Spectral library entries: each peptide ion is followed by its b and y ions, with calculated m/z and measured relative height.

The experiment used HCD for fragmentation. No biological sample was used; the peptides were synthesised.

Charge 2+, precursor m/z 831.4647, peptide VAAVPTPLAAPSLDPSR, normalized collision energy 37
171.1128 : 63.0 (b_2)
175.1190 : 7.0 (y_1)
242.1499 : 81.0 (b_3)
341.2183 : 2.0 (b_4)
359.2037 : 100.0 (y_3)
474.2307 : 2.0 (y_4)
562.3090 : 3.0 (y_11 2+)
674.3468 : 1.0 (y_6)
771.3995 : 32.0 (y_7)
842.4366 : 13.0 (y_8)
913.4738 : 17.0 (y_9)
1026.5579 : 4.0 (y_10)
1123.6106 : 20.0 (y_11)
1224.6583 : 3.0 (y_12)
1303.7256 : 4.0 (b_14)
1321.7111 : 47.0 (y_13)

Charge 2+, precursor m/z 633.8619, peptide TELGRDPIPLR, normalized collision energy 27
175.1190 : 11.0 (y_1)
231.0975 : 3.0 (b_2)
385.2558 : 4.0 (y_3)
518.8167 : 22.0 (y_9 2+)
557.3042 : 2.0 (b_5)
595.3926 : 100.0 (y_5)
672.3311 : 93.0 (b_6)
710.4196 : 2.0 (y_6)
882.4680 : 6.0 (b_8)
1092.6047 : 6.0 (b_10)

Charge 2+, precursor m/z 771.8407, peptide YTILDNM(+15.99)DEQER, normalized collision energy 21
175.1190 : 8.0 (y_1)
265.1183 : 26.0 (b_2)
304.1616 : 8.0 (y_2)
378.2024 : 27.0 (b_3)
432.2201 : 9.0 (y_3)
491.2864 : 20.0 (b_4)
526.7011 : 3.0 (y_8 2+)
561.2627 : 7.0 (y_4)
583.2432 : 24.0 (y_9 2+)
606.3134 : 17.0 (b_5)
639.7852 : 91.0 (y_10 2+)
676.2897 : 15.0 (y_5)
690.3090 : 15.0 (y_11 2+)
720.3563 : 3.0 (b_6)
823.3251 : 13.0 (y_6)
867.3917 : 4.0 (b_7)
937.3680 : 37.0 (y_7)
982.4186 : 4.0 (b_8)
1052.3949 : 100.0 (y_8)
1111.4612 : 3.0 (b_9)
1165.4790 : 83.0 (y_9)
1239.5198 : 4.0 (b_10)
1278.5631 : 22.0 (y_10)
1368.5624 : 4.0 (b_11)
1379.6107 : 2.0 (y_11)

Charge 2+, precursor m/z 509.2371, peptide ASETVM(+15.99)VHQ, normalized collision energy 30
147.0764 : 37.0 (y_1)
159.0764 : 48.0 (b_2)
265.6232 : 2.0 (y_4 2+)
284.1353 : 54.0 (y_2)
288.1190 : 9.0 (b_3)
315.1574 : 9.0 (y_5 2+)
365.6812 : 10.0 (y_6 2+)
383.2037 : 31.0 (y_3)
430.2025 : 3.0 (y_7 2+)
473.7186 : 8.0 (y_8 2+)
488.2351 : 3.0 (b_5)
530.2391 : 75.0 (y_4)
629.3076 : 64.0 (y_5)
730.3552 : 100.0 (y_6)
859.3978 : 49.0 (y_7)
946.4299 : 8.0 (y_8)

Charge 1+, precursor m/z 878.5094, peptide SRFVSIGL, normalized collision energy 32
189.1234 : 20.0 (y_2)
244.1404 : 100.0 (b_2)
302.2074 : 17.1 (y_3)
389.2395 : 17.1 (y_4)
391.2088 : 42.8 (b_3)
488.3079 : 5.7 (y_5)
490.2773 : 45.7 (b_4)
577.3093 : 65.7 (b_5)
635.3763 : 5.7 (y_6)
690.3933 : 48.6 (b_6)
747.4148 : 60.0 (b_7)
791.4774 : 17.1 (y_7)

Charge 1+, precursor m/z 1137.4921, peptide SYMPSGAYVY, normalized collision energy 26
251.1026 : 6.0 (b_2)
281.1496 : 2.0 (y_2)
382.1431 : 4.0 (b_3)
479.1959 : 2.0 (b_4)
566.2279 : 2.0 (b_5)
623.2494 : 5.0 (b_6)
694.2865 : 28.0 (b_7)
756.3563 : 100.0 (y_7)
857.3498 : 35.0 (b_8)
887.3968 : 24.0 (y_8)
956.4182 : 33.0 (b_9)